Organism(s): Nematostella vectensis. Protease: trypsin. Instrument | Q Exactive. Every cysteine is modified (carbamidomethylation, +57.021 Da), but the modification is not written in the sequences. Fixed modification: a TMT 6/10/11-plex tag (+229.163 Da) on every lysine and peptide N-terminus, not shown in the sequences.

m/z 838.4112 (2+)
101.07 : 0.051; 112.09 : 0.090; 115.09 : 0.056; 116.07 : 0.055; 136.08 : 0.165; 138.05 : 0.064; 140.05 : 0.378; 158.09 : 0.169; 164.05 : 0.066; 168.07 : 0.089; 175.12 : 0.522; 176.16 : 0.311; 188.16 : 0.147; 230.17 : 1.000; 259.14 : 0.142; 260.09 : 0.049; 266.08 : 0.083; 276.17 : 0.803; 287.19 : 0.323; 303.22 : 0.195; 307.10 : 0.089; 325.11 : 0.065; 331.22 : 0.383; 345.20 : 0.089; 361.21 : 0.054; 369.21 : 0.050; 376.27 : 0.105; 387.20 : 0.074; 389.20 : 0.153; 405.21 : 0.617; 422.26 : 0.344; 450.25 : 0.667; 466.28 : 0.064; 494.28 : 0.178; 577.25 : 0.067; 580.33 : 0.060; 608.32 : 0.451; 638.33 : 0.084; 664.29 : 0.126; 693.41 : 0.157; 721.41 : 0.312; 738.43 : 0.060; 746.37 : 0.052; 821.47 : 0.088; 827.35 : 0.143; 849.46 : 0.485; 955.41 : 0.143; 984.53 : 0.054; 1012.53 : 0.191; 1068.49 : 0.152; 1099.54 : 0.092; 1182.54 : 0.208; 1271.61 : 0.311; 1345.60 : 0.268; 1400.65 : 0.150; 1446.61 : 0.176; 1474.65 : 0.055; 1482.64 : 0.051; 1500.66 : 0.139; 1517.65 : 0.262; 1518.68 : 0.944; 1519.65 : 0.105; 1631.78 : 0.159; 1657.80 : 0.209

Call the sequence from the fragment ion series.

Since the precursor at m/z 838.4112 has charge 2+, its neutral mass is 1674.808 Da.

y series, read from the C-terminus, beginning at water plus a proton (19.018):
y1 175.12: +156.10 = R
y2 276.17: +101.05 = T
y3 405.21: +129.04 = E
y5 577.25: +172.04 = tentatively D + G, order unknown
y6 664.29: +87.04 = S
y7 827.35: +163.06 = Y
y8 955.41: +128.06 = Q
y9 1068.49: +113.08 = L/I
y10 1182.54: +114.05 = N
y11 1345.60: +163.06 = Y
Step from the final y ion to the whole peptide (MH+): 330.22 = T with the terminal +229.16

b series (read from the N-terminus; start 1.007, a proton):
b1 331.22: +330.21 = T with the terminal +229.16
b2 494.28: +163.06 = Y
b3 608.32: +114.04 = N
b4 721.41: +113.09 = L/I
b5 849.46: +128.05 = Q
b6 1012.53: +163.07 = Y
b 1271.61: +259.08 = tentatively C(+57.02) + V, or M + Q, order unknown
b 1400.65: +129.04 = E
From the final b ion to the full peptide (MH+, water subtracted): 257.15 = tentatively R + T, order unknown

The steps fix TYNLQYS{172.04}ETR, where a mass stands for residues that they leave open. Read L as L or I.

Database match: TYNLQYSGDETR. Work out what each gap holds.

The gap of 172.04 is GD, calculated 172.048.
Calculated mass 1674.805 Da; observed 1674.808 Da.

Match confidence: 99%
Marked peaks:
101.07	imm(Q)
112.09	imm(R-NH3)
136.08	imm(Y)
158.09	y1-NH3
175.12	y1
230.17	whole tag
259.14	y2-NH3
260.09	int. SGD
276.17	y2
303.22	a1
331.22	b1
387.20	y3-H2O
405.21	y3
466.28	a2
494.28	b2
577.25	y5
580.33	a3
608.32	b3
664.29	y6
693.41	a4
721.41	b4
821.47	a5
827.35	y7
849.46	b5
955.41	y8
984.53	a6
1012.53	b6
1068.49	y9
1182.54	y10
1271.61	b9
1345.60	y11
1400.65	b10